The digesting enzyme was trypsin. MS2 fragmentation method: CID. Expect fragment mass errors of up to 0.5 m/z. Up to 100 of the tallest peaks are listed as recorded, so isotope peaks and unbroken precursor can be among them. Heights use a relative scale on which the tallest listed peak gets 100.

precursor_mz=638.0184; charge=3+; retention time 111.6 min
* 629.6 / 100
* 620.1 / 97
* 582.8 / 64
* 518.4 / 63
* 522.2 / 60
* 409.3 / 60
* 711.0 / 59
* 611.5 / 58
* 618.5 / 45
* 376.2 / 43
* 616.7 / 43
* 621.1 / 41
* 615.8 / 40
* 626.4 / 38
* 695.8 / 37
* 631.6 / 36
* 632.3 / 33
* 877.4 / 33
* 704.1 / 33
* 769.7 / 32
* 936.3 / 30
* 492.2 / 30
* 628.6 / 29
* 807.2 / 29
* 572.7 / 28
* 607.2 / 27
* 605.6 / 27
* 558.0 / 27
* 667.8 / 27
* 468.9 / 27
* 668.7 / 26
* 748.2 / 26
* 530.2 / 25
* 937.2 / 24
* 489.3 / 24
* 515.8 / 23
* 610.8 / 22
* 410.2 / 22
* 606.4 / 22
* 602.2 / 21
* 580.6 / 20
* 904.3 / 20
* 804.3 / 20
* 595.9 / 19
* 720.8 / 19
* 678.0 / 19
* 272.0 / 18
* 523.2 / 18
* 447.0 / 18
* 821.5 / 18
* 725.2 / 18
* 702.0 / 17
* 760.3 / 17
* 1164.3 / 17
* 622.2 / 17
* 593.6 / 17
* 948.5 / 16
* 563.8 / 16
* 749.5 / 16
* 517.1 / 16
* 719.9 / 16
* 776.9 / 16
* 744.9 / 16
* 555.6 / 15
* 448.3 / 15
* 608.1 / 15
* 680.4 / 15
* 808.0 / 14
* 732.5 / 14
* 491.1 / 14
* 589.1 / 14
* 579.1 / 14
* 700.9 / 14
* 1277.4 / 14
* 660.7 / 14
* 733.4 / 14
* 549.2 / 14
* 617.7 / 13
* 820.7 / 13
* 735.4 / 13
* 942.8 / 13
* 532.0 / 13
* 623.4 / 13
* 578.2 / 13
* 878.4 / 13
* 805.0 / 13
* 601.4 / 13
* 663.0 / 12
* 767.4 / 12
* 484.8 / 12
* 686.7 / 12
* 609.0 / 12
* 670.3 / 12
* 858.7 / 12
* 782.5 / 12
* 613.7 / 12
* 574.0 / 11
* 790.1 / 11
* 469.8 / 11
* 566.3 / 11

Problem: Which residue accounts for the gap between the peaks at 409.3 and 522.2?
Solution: The observed gap, 112.9, agrees with the residue mass of leucine or isoleucine (L/I), 113.1.

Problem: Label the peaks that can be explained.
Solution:
272.0 → y(2)
409.3 → y(3)
410.2 → y(3) isotope
518.4 → b(7)++
522.2 → y(4)
523.2 → y(4) isotope
579.1 → b(3)
582.8 → b(8)++
632.3 → prec-H2O+++
667.8 → y(11)++
695.8 → b(10)++
760.3 → y(13)++
877.4 → y(7)
878.4 → y(7) isotope
936.3 → b(6)

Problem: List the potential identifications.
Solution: [TMT6plex]-YGEVEEVEILLHPR 99%

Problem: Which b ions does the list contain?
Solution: b3, b6, b7, b8 and b10.

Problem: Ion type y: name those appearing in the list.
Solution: y2, y3, y4, y7, y11 and y13.

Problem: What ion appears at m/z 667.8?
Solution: Ion y(11)++ is the peak at m/z 667.8: the last 11 residues (VEEVEILLHPR), charge 2+.